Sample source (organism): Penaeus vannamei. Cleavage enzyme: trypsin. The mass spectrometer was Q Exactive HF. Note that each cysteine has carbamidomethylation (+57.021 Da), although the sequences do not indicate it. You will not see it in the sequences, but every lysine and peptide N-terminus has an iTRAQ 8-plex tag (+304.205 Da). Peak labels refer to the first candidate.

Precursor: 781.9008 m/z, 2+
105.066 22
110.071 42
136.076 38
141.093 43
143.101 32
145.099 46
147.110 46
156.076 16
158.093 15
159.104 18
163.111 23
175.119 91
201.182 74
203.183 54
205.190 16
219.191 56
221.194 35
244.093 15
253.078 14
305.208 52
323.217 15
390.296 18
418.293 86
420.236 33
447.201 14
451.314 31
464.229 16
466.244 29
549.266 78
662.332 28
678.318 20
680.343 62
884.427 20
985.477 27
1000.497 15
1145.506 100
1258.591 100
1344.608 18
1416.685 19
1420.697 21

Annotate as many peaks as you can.
  136.076 immonium Y
  158.093 y1-NH3
  175.119 y1
  390.296 a1
  418.293 b1
  447.201 y4-NH3
  464.229 y4
  884.427 y8
  985.477 y9
  1000.497 b6
  1145.506 y10

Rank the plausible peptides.
ICTTGYVTGMR, probability 99%

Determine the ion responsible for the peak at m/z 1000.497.
The ion b6 accounts for m/z 1000.497: the first 6 residues (ICTTGY), charge 1+.

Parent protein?
Uncharacterized protein (C7M84_007383, A0A3R7QPS5), residues 310 to 320.

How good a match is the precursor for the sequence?
The error is -1.8 ppm relative to the theoretical m/z of 781.9022.